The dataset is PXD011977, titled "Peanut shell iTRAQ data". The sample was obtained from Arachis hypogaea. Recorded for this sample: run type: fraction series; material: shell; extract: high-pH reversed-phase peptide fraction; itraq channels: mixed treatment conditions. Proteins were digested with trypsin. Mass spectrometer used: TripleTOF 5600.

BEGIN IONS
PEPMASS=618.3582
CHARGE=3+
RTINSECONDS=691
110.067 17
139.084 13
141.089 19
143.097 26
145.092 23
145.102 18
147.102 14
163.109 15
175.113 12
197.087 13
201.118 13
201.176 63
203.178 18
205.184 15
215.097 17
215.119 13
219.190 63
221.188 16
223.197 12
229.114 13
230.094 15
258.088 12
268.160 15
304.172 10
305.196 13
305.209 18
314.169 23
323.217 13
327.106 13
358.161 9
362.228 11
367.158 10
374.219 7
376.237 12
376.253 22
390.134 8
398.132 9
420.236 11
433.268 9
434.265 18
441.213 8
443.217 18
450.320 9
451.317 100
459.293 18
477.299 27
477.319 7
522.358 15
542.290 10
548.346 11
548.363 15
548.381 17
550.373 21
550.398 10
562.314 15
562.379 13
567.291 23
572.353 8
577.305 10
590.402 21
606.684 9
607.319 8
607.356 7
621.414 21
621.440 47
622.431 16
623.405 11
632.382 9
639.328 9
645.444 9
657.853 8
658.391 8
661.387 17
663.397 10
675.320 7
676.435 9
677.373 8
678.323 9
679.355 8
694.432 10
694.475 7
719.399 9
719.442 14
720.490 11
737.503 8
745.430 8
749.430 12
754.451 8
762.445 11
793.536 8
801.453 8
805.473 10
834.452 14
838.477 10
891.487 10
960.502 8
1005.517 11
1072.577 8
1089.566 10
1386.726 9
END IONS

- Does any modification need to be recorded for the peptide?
  Yep: an iTRAQ 8-plex tag on the N-terminus and an iTRAQ 8-plex tag on K12.

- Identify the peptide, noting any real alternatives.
  [iTRAQ8plex]-ATLEDGNQVAVK[iTRAQ8plex] (99%)

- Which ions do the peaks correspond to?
  m/z 376.253: b1
m/z 451.317: y1
m/z 459.293: b2-H2O
m/z 477.299: b2
m/z 562.379: a3
m/z 621.414: y3
m/z 720.490: y4
m/z 834.452: b5
m/z 891.487: b6
m/z 1005.517: b7

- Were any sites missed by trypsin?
  Zero.

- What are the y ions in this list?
  y1, y3 and y4.

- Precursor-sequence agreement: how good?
  The deviation from the calculated m/z of 618.3578 is +0.7 ppm.